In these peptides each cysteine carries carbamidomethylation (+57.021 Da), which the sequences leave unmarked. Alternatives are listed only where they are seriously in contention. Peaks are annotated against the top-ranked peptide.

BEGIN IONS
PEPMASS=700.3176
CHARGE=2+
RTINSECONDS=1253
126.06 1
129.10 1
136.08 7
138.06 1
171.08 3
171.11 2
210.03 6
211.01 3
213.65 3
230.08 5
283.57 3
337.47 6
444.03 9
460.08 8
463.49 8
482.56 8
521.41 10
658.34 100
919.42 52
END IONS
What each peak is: y6 = 658.34 | y8 +TC = 919.42 | b2 +VA = 171.11 | y1-H2O = 129.10 | imm. Y = 136.08
First choice: VAYM(ox)TCPPESTK
ID confidence: probable
Precursor error: +3.4 ppm | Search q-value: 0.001 | Order not shown by the fragments: V1-A2, Y3-M4, T5-C6, P7-K12

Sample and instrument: The digestion used trypsin. Instrument: Q Exactive.